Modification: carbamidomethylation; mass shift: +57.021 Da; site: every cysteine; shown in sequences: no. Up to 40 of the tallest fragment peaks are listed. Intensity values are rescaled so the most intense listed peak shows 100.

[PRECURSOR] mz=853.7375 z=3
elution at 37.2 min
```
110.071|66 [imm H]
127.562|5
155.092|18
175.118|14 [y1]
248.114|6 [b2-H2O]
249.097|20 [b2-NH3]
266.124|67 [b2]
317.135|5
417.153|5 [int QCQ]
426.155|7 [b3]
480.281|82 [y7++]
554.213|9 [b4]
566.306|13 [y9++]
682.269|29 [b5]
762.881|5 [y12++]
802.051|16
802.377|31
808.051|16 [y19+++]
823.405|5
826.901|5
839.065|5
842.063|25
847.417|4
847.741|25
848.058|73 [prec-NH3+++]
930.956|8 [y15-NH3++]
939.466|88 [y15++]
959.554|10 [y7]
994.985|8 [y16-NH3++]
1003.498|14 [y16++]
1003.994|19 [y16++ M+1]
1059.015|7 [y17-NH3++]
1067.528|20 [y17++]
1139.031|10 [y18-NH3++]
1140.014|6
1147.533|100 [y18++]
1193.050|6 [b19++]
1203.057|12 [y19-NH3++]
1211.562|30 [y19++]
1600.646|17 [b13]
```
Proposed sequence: HQCQQPQQYTEGDKRVCLQR
Match confidence: very high
Calculated monoisotopic mass: 2558.1867 Da; Precursor error: +1.6 ppm; Bonds covered: 9 of 19; Neutral mass: 2558.191 Da; Stretches of unproven order: P6-Q8, Y9-E11, G12-D13, K14-Q19

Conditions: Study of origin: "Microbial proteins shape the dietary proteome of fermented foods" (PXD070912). Recorded for this sample: material: tempeh; extract: SDS lysate, S-Trap tryptic peptides. Proteolysis: trypsin. Instrument = Orbitrap Exploris 480; fragmentation = HCD.